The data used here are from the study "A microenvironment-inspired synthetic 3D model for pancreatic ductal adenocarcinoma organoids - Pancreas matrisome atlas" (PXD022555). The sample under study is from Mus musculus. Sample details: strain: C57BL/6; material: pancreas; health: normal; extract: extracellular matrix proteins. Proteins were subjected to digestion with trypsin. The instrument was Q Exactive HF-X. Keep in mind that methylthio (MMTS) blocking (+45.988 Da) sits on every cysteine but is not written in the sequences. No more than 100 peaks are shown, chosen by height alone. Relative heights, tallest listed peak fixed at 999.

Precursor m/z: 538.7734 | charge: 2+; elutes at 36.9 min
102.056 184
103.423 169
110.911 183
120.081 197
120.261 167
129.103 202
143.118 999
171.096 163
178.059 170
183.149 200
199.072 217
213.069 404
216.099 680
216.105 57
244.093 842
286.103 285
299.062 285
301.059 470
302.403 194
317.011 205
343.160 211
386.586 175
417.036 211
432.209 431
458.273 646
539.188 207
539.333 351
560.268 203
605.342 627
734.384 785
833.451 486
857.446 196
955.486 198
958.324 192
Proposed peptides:
  NEVEFPVSR (prob. 99%)
Monoisotopic mass: 1075.5298 Da
Precursor mass error: +2.2 ppm
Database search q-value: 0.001
Taxon: Mus musculus
Measured neutral mass: 1075.532 Da
Residues whose order the peaks leave open: N1-E2, P6-R9
Ions assigned:
458.27: y4+
605.34: y5+
734.38: y6+
833.45: y7+
244.09: b2+
343.16: b3+
216.10: a2+
102.06: immonium E
120.08: immonium F